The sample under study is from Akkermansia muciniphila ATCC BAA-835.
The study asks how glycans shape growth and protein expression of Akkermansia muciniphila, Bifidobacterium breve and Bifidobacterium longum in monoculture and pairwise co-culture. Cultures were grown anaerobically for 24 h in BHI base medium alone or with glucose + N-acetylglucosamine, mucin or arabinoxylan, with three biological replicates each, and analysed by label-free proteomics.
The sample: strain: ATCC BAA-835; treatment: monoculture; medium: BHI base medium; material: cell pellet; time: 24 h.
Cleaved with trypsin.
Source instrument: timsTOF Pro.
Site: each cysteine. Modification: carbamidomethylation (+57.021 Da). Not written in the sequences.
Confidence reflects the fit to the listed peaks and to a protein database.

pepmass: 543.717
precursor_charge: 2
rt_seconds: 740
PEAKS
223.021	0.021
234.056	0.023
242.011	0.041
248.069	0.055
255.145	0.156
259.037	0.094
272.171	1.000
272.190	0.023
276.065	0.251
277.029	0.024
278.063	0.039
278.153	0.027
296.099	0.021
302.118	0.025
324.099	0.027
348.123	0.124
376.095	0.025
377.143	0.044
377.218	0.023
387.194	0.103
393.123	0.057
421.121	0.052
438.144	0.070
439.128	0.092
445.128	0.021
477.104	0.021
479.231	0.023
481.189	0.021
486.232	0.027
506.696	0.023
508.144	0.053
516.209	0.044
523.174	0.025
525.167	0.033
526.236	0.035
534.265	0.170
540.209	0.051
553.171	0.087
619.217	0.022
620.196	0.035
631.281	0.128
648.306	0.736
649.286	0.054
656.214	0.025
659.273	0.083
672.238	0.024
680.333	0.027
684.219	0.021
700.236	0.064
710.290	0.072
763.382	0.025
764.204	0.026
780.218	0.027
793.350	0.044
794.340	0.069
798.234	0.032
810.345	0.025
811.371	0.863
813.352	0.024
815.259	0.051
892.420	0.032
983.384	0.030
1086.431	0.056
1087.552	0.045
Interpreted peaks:
- y2 +PR, 272.171
- y3 +D, 387.194
- y4 +F, 534.265
- y5 +N, 648.306
- y6 +Y, 811.371
- b2 +DC, 276.065
- b3 +Y, 439.128
- b4 +N, 553.171
- b5 +F, 700.236
- b6 +D, 815.259
- y2-NH3, 255.145
- y5-NH3, 631.281
- y6-H2O, 793.350
- y6-NH3, 794.340
- b3-H2O, 421.121
- b6-NH3, 798.234
- a2, 248.069
- a5, 672.238
- parent, 1086.431
- int. CY, 324.099
- int. NFD, 377.143
- int. CYN, 438.144
- int. YNFD, 540.209
What it could be:
1. DCYNFDPR, 0.99
Modifications: only the fixed ones; Molecular formula: C46H63N13O16S; Calculated monoisotopic mass: 1085.4236 Da; Matched intensity: 74%; Order taken from the database: D1-C2, P7-R8